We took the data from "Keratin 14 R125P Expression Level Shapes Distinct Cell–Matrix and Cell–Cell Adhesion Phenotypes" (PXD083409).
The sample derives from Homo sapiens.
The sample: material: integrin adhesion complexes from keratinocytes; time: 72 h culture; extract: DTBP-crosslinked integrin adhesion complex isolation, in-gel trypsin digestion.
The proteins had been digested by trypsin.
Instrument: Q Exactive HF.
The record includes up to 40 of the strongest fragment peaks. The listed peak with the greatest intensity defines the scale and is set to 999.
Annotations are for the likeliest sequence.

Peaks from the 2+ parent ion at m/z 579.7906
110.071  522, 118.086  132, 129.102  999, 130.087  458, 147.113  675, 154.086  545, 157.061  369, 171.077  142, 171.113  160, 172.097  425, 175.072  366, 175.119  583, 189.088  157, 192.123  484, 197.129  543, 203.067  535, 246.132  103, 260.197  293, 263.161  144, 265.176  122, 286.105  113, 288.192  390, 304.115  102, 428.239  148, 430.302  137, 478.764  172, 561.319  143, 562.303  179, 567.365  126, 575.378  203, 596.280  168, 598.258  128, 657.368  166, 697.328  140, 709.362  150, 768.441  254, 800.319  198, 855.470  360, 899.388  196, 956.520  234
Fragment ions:
147.113  y1 +K
260.197  y2 +L
430.302  y4 +AV
567.365  y5 +H
768.441  y7 +SN
855.470  y8 +S
428.239  y8++
956.520  y9 +T
478.764  y9++
203.067  b2 +SD
304.115  b3 +T
800.319  b8
899.388  b9 +V
129.102  y1-H2O
130.087  y1-NH3
286.105  b3-H2O
175.072  a2
171.077  int. TS-H2O
171.113  int. AV
189.088  int. TS
110.071  immonium H
Peptide candidates:
  SDTSSNHAVLK (firm, 99%)
Mods: none; Chemical formula: C47H79N15O19; Calculated mass: 1157.5677 Da; Share of listed intensity explained: 55%; Bond coverage: 8 of 10; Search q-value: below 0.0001; Protein match: Complement C1q tumor necrosis factor-related protein 3 (C1QTNF3, Q9BXJ4); Residues the ladder does not order: S1-D2, S5-N6